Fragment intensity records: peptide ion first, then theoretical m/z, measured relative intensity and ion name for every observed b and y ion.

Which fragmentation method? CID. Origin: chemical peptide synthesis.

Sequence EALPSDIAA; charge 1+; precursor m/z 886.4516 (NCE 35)
(314.171 11%) "b3", (498.256 9%) "b5", (573.288 100%) "y6",
(613.283 20%) "b6", (686.372 24%) "y7", (726.367 89%) "b7",
(797.404 68%) "b8"

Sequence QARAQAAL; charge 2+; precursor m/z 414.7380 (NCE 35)
(132.102 15%) "y1", (200.103 3%) "b2", (203.139 17%) "y2",
(274.176 4%) "y3", (278.154 2%) "b5^2", (313.672 13%) "b6^2",
(315.190 1%) "y6^2", (349.191 100%) "b7^2", (350.709 1%) "y7^2",
(356.204 3%) "b3", (402.235 7%) "y4", (427.241 2%) "b4",
(473.272 1%) "y5", (555.300 13%) "b5", (626.337 15%) "b6",
(629.373 3%) "y6", (697.374 24%) "b7"

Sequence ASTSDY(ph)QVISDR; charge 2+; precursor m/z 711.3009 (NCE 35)
(260.124 5%) "b3", (290.146 8%) "y2", (347.156 3%) "b4",
(359.198 7%) "y6^2", (377.178 89%) "y3", (462.183 6%) "b5",
(490.262 60%) "y4", (538.226 3%) "y8^2", (581.742 35%) "y9^2",
(589.330 35%) "y5", (632.266 100%) "y10^2", (675.782 40%) "y11^2",
(705.213 8%) "b6", (717.389 5%) "y6", (833.271 8%) "b7",
(932.340 29%) "b8", (960.419 33%) "y7", (1045.424 34%) "b9",
(1075.446 23%) "y8", (1132.456 9%) "b10", (1162.478 27%) "y9",
(1247.483 12%) "b11", (1263.525 3%) "y10", (1350.557 1%) "y11"

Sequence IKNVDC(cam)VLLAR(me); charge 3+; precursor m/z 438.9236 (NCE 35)
(187.132 2%) "y3^2", (189.135 21%) "y1", (228.152 2%) "b4^2",
(242.186 4%) "b2", (243.674 13%) "y4^2", (260.172 30%) "y2",
(285.666 8%) "b5^2", (293.208 3%) "y5^2", (356.229 5%) "b3",
(365.681 12%) "b6^2", (373.256 100%) "y3", (415.215 64%) "b7^2",
(430.737 7%) "y7^2", (455.298 4%) "b4", (471.758 54%) "b8^2",
(480.271 4%) "y8^2", (486.340 62%) "y4", (528.299 22%) "b9^2",
(537.292 6%) "y9^2", (563.818 6%) "b10^2", (570.325 6%) "b5",
(585.408 8%) "y5", (601.340 17%) "y10^2", (730.355 8%) "b6",
(745.439 38%) "y6", (829.424 13%) "b7", (942.508 4%) "b8"

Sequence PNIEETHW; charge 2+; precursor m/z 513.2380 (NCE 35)
(205.097 68%) "y1", (212.103 86%) "b2", (325.187 70%) "b3",
(342.156 22%) "y2", (407.690 8%) "y6^2", (411.193 95%) "b7^2",
(443.204 54%) "y3", (454.230 38%) "b4", (464.712 5%) "y7^2",
(572.246 49%) "y4", (583.272 32%) "b5", (684.320 19%) "b6",
(701.289 97%) "y5", (814.373 100%) "y6", (821.379 46%) "b7",
(928.416 32%) "y7"

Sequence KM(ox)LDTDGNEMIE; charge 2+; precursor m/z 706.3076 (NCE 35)
(261.145 14%) "y2", (276.138 2%) "b2", (389.222 2%) "b3",
(392.185 4%) "y3", (446.197 1%) "b8^2", (504.249 5%) "b4",
(510.719 5%) "b9^2", (521.228 3%) "y4", (576.239 40%) "b10^2",
(605.296 6%) "b5", (632.781 100%) "b11^2", (635.271 4%) "y5",
(692.292 3%) "y6", (720.323 4%) "b6", (777.345 3%) "b7",
(807.319 3%) "y7", (891.388 4%) "b8", (908.367 4%) "y8",
(1020.430 13%) "b9", (1023.394 5%) "y9", (1136.478 15%) "y10",
(1151.471 54%) "b10", (1264.555 9%) "b11", (1283.513 3%) "y11"

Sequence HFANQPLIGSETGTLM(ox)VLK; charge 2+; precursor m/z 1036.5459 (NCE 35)
(356.172 4%) "b3", (359.265 4%) "y3", (470.215 11%) "b4",
(506.301 4%) "y4", (598.273 57%) "b5", (619.385 7%) "y5",
(720.432 7%) "y6", (777.454 14%) "y7", (808.410 21%) "b7",
(857.417 14%) "b16^2", (858.964 4%) "y16^2", (878.502 18%) "y8",
(894.482 7%) "y17^2", (906.951 14%) "b17^2", (921.494 86%) "b8",
(963.493 18%) "b18^2", (968.016 14%) "y18^2", (978.516 18%) "b9",
(1007.544 18%) "y9", (1065.548 7%) "b10", (1094.576 14%) "y10",
(1151.598 96%) "y11", (1194.590 14%) "b11", (1264.682 21%) "y12",
(1295.638 11%) "b12", (1352.659 4%) "b13", (1377.766 7%) "y13",
(1453.707 4%) "b14", (1474.819 100%) "y14", (1566.791 7%) "b15",
(1602.877 7%) "y15", (1716.920 11%) "y16", (1787.957 21%) "y17",
(1812.895 4%) "b17"

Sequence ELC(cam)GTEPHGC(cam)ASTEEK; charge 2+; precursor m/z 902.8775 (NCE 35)
(276.155 3%) "y2", (403.165 2%) "b3", (405.198 1%) "y3",
(506.246 3%) "y4", (558.243 3%) "y10^2", (561.234 2%) "b5",
(593.278 5%) "y5", (622.764 2%) "y11^2", (664.315 8%) "y6",
(673.288 3%) "y12^2", (690.276 7%) "b6", (701.799 7%) "y13^2",
(765.303 1%) "b14^2", (781.814 31%) "y14^2", (824.345 7%) "y7",
(829.825 4%) "b15^2", (838.356 16%) "y15^2", (881.367 32%) "y8",
(924.388 8%) "b8", (981.409 3%) "b9", (1018.426 6%) "y9",
(1115.479 100%) "y10", (1141.440 4%) "b10", (1212.477 5%) "b11",
(1244.521 10%) "y11", (1299.509 2%) "b12", (1345.569 3%) "y12",
(1400.557 4%) "b13", (1402.590 11%) "y13", (1529.599 9%) "b14",
(1562.621 2%) "y14", (1658.642 5%) "b15"